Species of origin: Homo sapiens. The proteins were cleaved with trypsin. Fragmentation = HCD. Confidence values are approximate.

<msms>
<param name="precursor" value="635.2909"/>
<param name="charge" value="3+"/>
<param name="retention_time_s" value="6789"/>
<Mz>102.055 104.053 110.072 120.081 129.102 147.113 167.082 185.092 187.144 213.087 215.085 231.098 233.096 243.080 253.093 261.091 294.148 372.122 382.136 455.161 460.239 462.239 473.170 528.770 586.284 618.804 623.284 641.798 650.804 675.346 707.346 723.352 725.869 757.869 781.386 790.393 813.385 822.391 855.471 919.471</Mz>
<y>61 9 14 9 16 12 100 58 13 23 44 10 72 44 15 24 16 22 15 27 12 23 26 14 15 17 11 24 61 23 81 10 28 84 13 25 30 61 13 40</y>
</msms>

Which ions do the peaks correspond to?
147.11 = y1 +K, 294.15 = y2 +M[+15.9949], 462.24 = y4 +PA, 723.35 = y6 +FN, 919.47 = y8 +PV, 460.24 = y8 2+, 528.77 = y9 2+ +H, 586.28 = y10 2+ +D, 650.80 = y11 2+ +E, 707.35 = y12 2+ +L, 757.87 = y13 2+ +T, 822.39 = y14 2+ +E, 261.09 = b2 +EM, 129.10 = y1-H2O, 855.47 = y8-CH4SO, 618.80 = y11-CH4SO 2+, 641.80 = y11-H2O 2+, 675.35 = y12-CH4SO 2+, 725.87 = y13-CH4SO 2+, 790.39 = y14-CH4SO 2+, 813.39 = y14-H2O 2+, 243.08 = b2-H2O, 372.12 = b3-H2O, 473.17 = b4-H2O, 102.06 = a1, 233.10 = a2, 213.09 = int(ET-H2O), 231.10 = int(ET), 253.09 = int(DH), 382.14 = int(EDH), 104.05 = Imm-M, 110.07 = Imm-H, 120.08 = Imm-F

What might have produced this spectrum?
1. EMETLEDHPVFNPAM[+15.9949]K (0.99)

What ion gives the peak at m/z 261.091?
What appears at m/z 261.091 is b2, namely the first 2 residues (EM), charge 1+.

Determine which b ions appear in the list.
b2.

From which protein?
ATP-dependent RNA helicase DHX29 (DHX29, Q7Z478), residues 303 to 318.